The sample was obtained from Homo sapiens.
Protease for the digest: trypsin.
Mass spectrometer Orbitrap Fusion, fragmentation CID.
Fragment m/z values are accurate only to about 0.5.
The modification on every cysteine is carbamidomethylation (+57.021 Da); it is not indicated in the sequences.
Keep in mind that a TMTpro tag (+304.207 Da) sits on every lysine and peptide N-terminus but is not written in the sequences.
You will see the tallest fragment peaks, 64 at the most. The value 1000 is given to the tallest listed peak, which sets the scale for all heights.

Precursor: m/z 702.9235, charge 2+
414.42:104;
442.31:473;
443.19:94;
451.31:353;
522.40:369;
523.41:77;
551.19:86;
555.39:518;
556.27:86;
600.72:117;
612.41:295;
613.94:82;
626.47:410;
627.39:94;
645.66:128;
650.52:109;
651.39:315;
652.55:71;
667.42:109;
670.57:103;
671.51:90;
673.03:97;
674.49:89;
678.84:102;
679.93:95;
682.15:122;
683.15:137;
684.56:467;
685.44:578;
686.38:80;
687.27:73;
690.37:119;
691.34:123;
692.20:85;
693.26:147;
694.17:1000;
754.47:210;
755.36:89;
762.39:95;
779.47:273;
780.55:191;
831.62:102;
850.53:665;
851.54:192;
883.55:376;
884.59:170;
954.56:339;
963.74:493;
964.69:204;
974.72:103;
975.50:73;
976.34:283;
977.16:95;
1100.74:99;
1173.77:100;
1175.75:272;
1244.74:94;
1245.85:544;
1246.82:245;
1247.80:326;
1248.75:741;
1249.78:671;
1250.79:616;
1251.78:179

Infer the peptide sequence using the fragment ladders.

The precursor m/z of 702.9235 at charge 2+ translates to a neutral mass of 1403.832 Da.

Take water plus a proton (19.018) as the start and read the y series from the C-terminus:
y1 451.31: +432.29 = K(+304.21)
y2 522.40: +71.09 = A
y3 651.39: +128.99 = E
y4 779.47: +128.08 = Q
y5 850.53: +71.06 = A
y6 963.74: +113.21 = L/I
From the last y ion up to MH+: 441.10 = H with the terminal +304.21

The b series is read from the N-terminus and starts from a proton (1.007):
b1 442.31: +441.30 = H with the terminal +304.21
b2 555.39: +113.08 = L/I
b3 626.47: +71.08 = A
b4 754.47: +128.00 = Q
b5 883.55: +129.08 = E
b6 954.56: +71.01 = A
End of the b ladder to MH+ - H2O: 432.27 = K(+304.21)

The matching sequence is HLAQEAK, which has a calculated mass of 1403.838 Da. Caveat: nothing in these steps tells L from I.

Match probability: 99%
Explained peaks: 442.31: b1, 443.19: b1 iso1, 451.31: y1, 522.40: y2, 523.41: y2 iso1, 555.39: b2, 556.27: b2 iso1, 626.47: b3, 627.39: b3 iso1, 651.39: y3, 652.55: y3 iso1, 694.17: parent-H2O++, 754.47: b4, 755.36: b4 iso1, 779.47: y4, 850.53: y5, 851.54: y5 iso1, 883.55: b5, 884.59: b5 iso1, 954.56: b6, 963.74: y6, 964.69: y6 iso1